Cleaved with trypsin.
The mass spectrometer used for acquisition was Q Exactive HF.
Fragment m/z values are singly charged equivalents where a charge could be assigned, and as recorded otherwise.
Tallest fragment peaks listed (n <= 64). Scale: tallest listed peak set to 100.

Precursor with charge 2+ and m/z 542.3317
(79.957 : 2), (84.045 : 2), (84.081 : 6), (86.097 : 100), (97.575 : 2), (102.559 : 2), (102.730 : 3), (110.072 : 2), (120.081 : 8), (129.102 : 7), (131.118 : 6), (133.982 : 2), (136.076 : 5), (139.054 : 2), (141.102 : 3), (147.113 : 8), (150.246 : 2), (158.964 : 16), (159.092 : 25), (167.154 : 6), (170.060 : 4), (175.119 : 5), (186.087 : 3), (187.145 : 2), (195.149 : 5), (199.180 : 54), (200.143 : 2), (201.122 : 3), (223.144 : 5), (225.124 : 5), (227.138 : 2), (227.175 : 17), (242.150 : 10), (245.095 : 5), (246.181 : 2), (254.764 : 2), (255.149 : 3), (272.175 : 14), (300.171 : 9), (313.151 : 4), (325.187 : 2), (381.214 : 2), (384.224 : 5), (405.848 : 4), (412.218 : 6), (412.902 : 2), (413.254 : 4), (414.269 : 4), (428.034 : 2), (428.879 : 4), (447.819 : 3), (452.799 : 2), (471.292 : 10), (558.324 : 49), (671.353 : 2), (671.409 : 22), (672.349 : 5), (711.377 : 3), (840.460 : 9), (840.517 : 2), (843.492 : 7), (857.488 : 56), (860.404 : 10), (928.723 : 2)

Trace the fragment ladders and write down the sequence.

For precursor m/z 542.3317 and charge 2+: neutral mass 1082.649 Da.

y ladder from the C-terminus, baseline water + proton = 19.018:
y1 147.113: +128.095 = K
y2 246.181: +99.068 = V
y4 414.269: +168.088 = possibly A + P
y5 471.292: +57.023 = G
y6 558.324: +87.032 = S
y7 671.409: +113.085 = L/I
y8 857.488: +186.079 = W
Intact peptide (MH+) less the final y ion: 226.17 = maybe L/I + L/I

b ladder, read from the N-terminal end, beginning with a proton (1.007):
b2 227.175: +226.168 = maybe L/I + L/I
b3 413.254: +186.079 = W

Reading, N- to C-terminus: [gap 226.168]WLSG[gap 168.088]VK (unresolved stretches are given as masses). L stands for leucine or isoleucine, which have the same mass.

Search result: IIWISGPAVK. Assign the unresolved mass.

226.168 Da is II, whose residues add up to 226.168.
168.088 Da is PA, whose residues add up to 168.090.
Calculated mass 1082.649 Da; observed 1082.649 Da.

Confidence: 0.99
Peak labels:
147.11	y1+
246.18	y2+
414.27	y4+
471.29	y5+
558.32	y6+
671.41	y7+
857.49	y8+
227.18	b2+
413.25	b3+
129.10	y1-H2O+
840.46	y8-NH3+
199.18	a2+
201.12	int(IS)
272.18	int(IW-CO)
300.17	int(IW)
313.15	int(SGPA)
325.19	int(GPAV)
84.08	imm(K-NH3)
86.10	imm(L/I)
159.09	imm(W)